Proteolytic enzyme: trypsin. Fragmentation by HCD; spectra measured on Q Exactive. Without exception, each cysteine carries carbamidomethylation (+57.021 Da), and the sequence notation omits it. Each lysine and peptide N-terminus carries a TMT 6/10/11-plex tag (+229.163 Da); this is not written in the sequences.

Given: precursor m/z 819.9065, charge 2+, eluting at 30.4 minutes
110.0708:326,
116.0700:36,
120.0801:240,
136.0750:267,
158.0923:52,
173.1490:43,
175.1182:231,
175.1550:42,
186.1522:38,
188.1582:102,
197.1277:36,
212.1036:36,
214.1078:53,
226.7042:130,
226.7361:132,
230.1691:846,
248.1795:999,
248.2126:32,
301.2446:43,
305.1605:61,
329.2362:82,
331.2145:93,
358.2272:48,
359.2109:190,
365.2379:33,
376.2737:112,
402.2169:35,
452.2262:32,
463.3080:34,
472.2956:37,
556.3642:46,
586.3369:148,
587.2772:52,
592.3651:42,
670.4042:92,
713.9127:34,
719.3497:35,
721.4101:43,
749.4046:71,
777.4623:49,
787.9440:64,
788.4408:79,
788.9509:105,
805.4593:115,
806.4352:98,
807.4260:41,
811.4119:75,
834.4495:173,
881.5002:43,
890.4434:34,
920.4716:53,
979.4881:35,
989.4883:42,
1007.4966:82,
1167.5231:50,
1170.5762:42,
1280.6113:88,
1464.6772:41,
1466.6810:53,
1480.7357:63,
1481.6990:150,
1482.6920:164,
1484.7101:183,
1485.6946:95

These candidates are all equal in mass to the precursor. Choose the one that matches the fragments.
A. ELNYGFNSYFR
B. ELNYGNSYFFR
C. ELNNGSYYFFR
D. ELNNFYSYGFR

ELNYGNSYFFR, option B. b and y ions matched: 10 for A, 13 for B, 9 for C and 7 for D.

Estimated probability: 99%
Fragment ions: {"Imm-F": 120.0801, "Imm-Y": 136.0750, "y1-NH3": 158.0923, "y1": 175.1182, "cleaved tag": 230.1691, "y2-NH3": 305.1605, "a1": 331.2145, "b1": 359.2109, "y3-NH3": 452.2262, "b2": 472.2956, "b3": 586.3369, "y5": 719.3497, "a4": 721.4101, "b4": 749.4046, "b5": 806.4352, "b5 isotope": 807.4260, "parent-NH3++": 811.4119, "b6": 920.4716, "b7-H2O": 989.4883, "b7": 1007.4966, "y9": 1167.5231, "b8": 1170.5762, "y10": 1280.6113, "b10": 1464.6772}